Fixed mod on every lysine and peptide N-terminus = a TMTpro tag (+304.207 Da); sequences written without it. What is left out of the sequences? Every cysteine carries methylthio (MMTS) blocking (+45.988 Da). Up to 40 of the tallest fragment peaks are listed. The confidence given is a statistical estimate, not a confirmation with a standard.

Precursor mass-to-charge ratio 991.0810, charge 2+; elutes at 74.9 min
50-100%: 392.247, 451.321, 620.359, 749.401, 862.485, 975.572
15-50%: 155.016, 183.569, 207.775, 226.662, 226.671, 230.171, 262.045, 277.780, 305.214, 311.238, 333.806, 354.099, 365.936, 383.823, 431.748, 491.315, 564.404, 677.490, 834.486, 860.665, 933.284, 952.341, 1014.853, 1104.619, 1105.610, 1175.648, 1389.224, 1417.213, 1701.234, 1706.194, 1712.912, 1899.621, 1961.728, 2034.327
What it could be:
- SVEELLEAELLK (confidence 99%)
Precursor error: -8.4 ppm
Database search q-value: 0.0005
Precursor neutral mass: 1980.147 Da
Residues whose order the peaks leave open: none
Peak annotations:
- y1, 451.321
- y2, 564.404
- y3, 677.490
- b1, 392.247
- b2, 491.315
- b3, 620.359
- b4, 749.401
- b5, 862.485
- b6, 975.572
- b7, 1104.619
- b8, 1175.648
- a5, 834.486
- whole tag, 305.214

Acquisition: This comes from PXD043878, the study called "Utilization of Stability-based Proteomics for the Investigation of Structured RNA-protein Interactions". Sample from Homo sapiens. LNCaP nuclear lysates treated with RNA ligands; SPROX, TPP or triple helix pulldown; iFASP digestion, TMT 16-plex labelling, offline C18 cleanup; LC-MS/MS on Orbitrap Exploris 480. The sample: strain: LNCaP; material: nuclear lysate. Proteins were cut into peptides with trypsin. Mass spectrometer Orbitrap Exploris 480, fragmentation HCD.